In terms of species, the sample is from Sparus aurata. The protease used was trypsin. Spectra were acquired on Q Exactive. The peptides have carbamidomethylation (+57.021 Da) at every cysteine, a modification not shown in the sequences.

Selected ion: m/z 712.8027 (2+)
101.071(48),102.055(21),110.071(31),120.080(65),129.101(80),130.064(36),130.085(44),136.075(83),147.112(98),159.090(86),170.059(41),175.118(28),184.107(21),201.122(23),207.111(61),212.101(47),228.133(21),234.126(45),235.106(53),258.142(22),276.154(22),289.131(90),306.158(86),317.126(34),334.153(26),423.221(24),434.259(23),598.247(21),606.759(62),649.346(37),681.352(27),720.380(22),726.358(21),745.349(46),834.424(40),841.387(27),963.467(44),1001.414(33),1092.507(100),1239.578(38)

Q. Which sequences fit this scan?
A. [Gln->pyro-Glu]-QTPNCDTTTFEK
Conf.: confident

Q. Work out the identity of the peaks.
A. Q immonium at 101.07 | E immonium at 102.06 | F immonium at 120.08 | y1-H2O at 129.10 | y1-NH3 at 130.09 | y1 at 147.11 | y2-H2O at 258.14 | y2 at 276.15 | y3 at 423.22 | y10-NH3 2+ at 598.25 | y10 2+ at 606.76 | y6 at 726.36 | y7 at 841.39 | y8 at 1001.41
Probably mixed in: WFEENASQSTVK, charge 2, m/z 713.33; its peaks: b2 at 334.15 | y4 at 434.26 | y6 at 649.35 | y7 at 720.38 | y8 at 834.42 | y9 at 963.47 | y10 at 1092.51 | y11 at 1239.58